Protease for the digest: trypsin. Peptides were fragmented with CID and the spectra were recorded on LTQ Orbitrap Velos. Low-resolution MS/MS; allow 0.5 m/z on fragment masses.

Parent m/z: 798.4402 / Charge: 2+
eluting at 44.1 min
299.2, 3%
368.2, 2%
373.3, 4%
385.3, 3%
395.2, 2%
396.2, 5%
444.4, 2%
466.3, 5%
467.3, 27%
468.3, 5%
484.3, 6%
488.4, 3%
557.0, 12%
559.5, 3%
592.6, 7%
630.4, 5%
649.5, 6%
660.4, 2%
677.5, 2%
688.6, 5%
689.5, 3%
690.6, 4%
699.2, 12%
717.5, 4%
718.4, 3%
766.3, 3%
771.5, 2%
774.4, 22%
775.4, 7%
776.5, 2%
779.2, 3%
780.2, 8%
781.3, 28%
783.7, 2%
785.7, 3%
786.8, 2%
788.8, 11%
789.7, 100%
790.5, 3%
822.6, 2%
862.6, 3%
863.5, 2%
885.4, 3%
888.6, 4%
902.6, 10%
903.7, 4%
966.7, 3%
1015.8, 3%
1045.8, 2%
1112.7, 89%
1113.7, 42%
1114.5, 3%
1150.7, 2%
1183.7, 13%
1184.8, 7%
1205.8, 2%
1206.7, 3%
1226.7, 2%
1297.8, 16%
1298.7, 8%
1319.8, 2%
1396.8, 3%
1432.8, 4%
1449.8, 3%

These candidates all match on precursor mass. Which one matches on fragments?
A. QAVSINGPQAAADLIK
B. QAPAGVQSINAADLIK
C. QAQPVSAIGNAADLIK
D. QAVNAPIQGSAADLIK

D: QAVNAPIQGSAADLIK.

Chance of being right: 99%
Fragment ions:
p-H2O++	789.7
y11+	1112.7
y11+ isotope	1113.7
b5-NH3+	467.3
y8+	774.4
y13+	1297.8
y12+	1183.7
y14++	699.2
y11++	557.0
y9+	902.6
y13+ isotope	1298.7
y8+ isotope	775.4
y12++	592.6
y12+ isotope	1184.8
b5+	484.3
y13++	649.5
b4-NH3+	396.2
b5-H2O+	466.3
b5-NH3+ isotope	468.3
y6+	630.4
y9+ isotope	903.7
y7+	717.5
y3+	373.3
b15-NH3+	1432.8
b9-NH3+	862.6
y5+	559.5
b3+	299.2
y14+	1396.8
y4+	488.4
b15+	1449.8
y10+	1015.8
y9-NH3+	885.4
a4+	385.3
b8+	822.6
b14-NH3+	1319.8
b7-NH3+	677.5
b9-NH3+ isotope	863.5
b4-H2O+	395.2